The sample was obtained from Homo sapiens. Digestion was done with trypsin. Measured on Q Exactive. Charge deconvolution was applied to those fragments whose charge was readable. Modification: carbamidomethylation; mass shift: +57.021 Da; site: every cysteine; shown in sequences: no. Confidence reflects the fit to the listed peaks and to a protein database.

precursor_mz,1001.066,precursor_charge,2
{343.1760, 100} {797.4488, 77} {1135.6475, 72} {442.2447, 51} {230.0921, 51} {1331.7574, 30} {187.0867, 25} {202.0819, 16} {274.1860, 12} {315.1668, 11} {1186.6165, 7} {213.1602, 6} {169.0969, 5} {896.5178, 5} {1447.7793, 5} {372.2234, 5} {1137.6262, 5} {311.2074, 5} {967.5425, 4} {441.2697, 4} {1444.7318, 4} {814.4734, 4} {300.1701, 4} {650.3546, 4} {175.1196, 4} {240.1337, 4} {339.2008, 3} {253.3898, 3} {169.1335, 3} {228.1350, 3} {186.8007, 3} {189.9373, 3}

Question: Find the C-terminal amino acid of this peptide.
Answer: Lysine, K.

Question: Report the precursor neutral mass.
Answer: Evaluating 2 × (m/z − 1.00728) gives 2000.117 Da.

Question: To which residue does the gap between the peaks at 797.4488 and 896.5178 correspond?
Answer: Observed 99.0690, residue mass 99.0684, matched to valine (V).

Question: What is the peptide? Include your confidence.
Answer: [+43.0058]-WLVIDPVPAAVPTQVAGPK
Chance of being right: 90%
Not ruled out: n/a

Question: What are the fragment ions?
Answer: 372.2234 y4, 797.4488 y8, 896.5178 y9, 1135.6475 y12, 1331.7574 y14, 230.0921 b1, 343.1760 b2, 442.2447 b3, 169.0969 int PA, 213.1602 int LV, 228.1350 int QV, 240.1337 int PAA, 339.2008 int VPAA, 441.2697 int LVID

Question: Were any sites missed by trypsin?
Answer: None.